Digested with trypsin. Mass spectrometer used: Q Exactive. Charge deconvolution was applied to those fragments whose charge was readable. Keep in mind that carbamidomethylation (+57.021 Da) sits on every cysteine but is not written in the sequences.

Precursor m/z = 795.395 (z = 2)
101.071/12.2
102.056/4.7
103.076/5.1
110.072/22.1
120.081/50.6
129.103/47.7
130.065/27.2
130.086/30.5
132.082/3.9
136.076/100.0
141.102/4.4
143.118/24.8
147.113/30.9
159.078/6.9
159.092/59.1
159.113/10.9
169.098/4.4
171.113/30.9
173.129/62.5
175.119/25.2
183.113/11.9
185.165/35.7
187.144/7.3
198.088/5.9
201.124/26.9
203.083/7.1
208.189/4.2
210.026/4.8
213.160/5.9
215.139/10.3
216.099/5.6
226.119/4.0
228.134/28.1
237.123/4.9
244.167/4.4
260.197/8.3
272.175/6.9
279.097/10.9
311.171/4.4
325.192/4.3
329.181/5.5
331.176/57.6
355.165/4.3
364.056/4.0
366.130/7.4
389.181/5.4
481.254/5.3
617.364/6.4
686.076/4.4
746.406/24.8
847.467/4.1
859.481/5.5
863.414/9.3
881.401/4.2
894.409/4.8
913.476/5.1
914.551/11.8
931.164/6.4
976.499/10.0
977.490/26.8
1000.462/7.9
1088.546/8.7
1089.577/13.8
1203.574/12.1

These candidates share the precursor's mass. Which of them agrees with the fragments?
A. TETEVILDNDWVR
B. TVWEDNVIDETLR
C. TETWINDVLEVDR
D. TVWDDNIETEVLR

TVWDDNIETEVLR, option D. Matched b and y ions: 1 for A, 4 for B, 1 for C and 7 for D.

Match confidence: near certain, 99%
Assignments:
175.119	y1+
617.364	y5+
746.406	y6+
859.481	y7+
1088.546	y9+
1203.574	y10+
201.124	b2+
183.113	b2-H2O+
173.129	a2+
102.056	immonium E
159.092	immonium W